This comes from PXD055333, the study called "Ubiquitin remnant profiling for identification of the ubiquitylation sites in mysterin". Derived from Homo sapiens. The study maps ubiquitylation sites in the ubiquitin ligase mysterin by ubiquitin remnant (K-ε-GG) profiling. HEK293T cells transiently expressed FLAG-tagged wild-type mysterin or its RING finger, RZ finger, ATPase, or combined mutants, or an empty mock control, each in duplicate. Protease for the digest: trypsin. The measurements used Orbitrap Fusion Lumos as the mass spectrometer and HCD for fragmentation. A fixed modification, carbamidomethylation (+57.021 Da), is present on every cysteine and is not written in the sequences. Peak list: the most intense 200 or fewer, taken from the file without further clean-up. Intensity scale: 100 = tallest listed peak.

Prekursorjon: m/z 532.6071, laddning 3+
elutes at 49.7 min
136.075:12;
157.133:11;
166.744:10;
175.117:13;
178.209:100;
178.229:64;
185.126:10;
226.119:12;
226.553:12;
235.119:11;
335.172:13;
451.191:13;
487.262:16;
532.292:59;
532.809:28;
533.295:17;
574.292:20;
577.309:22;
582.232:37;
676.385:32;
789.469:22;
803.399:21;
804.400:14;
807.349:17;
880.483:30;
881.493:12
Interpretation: HPSEMPQLVK(gg)GMK, near certain
Modified residues: a diglycine remnant of ubiquitin on K10 | Calculated monoisotopic mass: 1594.7960 Da | Explained intensity: 27% | Backbone bonds with an ion: 7 of 12 | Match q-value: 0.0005 | From protein: Elongation factor-like GTPase 1 (EFL1, Q7Z2Z2) | Residues: 626-638 | Taxon: Homo sapiens | Precursor neutral mass: 1594.799 Da | Residues the ladder does not order: H1-P2, S3-E4, P6-Q7, G11-K13
Peaks accounted for: 235.119 b(2); 335.172 y(3); 451.191 b(4); 577.309 y(4); 582.232 b(5); 676.385 y(5); 789.469 y(6); 807.349 b(7)